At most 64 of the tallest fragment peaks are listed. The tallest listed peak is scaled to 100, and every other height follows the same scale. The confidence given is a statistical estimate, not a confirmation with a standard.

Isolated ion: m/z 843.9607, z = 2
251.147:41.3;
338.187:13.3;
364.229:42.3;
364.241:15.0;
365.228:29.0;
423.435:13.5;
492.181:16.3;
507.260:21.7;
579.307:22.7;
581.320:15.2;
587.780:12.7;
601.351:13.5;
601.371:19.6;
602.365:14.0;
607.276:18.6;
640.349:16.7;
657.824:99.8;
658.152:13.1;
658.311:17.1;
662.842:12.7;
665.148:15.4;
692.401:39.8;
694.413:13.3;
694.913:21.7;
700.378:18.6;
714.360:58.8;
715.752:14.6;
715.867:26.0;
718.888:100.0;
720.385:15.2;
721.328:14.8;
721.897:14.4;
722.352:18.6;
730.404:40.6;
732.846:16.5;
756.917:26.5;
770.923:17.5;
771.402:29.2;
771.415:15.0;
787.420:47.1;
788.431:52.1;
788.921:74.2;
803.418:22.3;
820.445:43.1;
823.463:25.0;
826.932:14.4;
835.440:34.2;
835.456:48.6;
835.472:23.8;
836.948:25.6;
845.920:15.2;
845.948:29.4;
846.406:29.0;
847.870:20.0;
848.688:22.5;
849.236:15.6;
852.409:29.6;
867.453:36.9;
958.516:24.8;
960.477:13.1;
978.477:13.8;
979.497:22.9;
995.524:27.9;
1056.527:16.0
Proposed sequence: LHISQLQHENNILK
Confidence: very strong
Next best: n/a
Modifications: none
Molecular formula: C74H123N23O22
Bond coverage: 10 of 13
Observed mass: 1685.907 Da
Fragment matches:
m/z 251.147: b2
m/z 364.229: b3
m/z 507.260: QLQH internal
m/z 601.371: y5
m/z 657.824: b11++
m/z 692.401: b6
m/z 714.360: b12++
m/z 718.888: y12++
m/z 730.404: y6
m/z 770.923: b13++
m/z 787.420: y13++
m/z 803.418: b7-NH3
m/z 820.445: b7
m/z 835.456: p-NH3++
m/z 867.453: y7
m/z 978.477: y8-NH3
m/z 995.524: y8

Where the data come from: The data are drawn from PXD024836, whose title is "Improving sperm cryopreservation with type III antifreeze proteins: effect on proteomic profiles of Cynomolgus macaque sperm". Cleaved with trypsin. What were the spectra measured on? timsTOF Pro.